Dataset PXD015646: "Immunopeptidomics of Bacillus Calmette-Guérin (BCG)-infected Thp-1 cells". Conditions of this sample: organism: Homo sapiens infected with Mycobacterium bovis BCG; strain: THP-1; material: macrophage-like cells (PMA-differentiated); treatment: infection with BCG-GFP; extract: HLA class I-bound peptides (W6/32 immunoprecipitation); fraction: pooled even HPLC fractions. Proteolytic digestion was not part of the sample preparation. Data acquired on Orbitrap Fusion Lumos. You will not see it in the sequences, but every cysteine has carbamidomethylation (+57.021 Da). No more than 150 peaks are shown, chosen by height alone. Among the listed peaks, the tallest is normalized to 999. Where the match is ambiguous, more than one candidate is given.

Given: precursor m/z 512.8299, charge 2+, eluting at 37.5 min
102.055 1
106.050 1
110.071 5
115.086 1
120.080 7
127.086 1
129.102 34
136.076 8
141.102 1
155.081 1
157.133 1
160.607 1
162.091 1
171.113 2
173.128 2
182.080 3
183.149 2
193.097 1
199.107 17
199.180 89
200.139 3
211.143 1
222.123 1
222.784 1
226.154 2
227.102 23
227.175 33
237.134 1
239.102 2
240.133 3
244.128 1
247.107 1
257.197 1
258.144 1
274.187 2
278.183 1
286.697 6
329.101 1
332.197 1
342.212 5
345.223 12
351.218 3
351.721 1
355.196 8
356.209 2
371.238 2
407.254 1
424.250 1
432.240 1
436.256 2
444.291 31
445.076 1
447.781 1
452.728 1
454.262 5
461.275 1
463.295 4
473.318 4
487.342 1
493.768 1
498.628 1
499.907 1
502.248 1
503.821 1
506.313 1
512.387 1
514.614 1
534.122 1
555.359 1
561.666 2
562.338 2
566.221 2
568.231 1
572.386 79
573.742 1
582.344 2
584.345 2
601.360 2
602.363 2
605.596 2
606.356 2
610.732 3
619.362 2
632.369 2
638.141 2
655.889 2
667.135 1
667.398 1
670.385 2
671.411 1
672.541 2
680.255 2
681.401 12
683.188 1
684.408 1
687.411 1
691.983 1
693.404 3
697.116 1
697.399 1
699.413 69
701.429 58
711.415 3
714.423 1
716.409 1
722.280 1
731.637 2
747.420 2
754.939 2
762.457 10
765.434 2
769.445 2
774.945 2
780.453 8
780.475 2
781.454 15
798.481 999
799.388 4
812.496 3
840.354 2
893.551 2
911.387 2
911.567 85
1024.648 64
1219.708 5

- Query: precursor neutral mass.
  That works out to 1023.645 Da: (m/z − 1.00728) × 2.

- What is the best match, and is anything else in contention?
  ILPEKVARV (confident)

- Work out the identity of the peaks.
  102.055 imm E, 171.113 internal VA, 183.149 internal LP-CO, 199.107 internal PE-CO, 199.180 a2, 211.143 internal LP, 227.102 internal PE, 227.175 b2, 240.133 internal EK-H2O, 258.144 internal EK, 274.187 y2, 278.183 y5-NH3++, 286.697 y5++, 342.212 y6-H2O++, 345.223 y3, 351.218 y6++, 351.721 y6++ iso1, 355.196 internal PEK, 444.291 y4, 454.262 internal PEKV, 503.821 precursor-H2O++, 555.359 y5-NH3, 572.386 y5, 681.401 internal PEKVAR, 684.408 y6-NH3, 701.429 y6, 780.475 y7-H2O, 781.454 y7-NH3, 798.481 y7, 893.551 y8-H2O, 911.567 y8, 1024.648 precursor

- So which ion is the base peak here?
  The peak at m/z 798.481 is y7: the last 7 residues (PEKVARV), charge 1+.

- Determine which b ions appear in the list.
  b2.

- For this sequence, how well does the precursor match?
  Computed m/z 512.8293, giving +1.2 ppm error.

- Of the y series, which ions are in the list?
  y2, y3, y4, y5, y6, y7 and y8.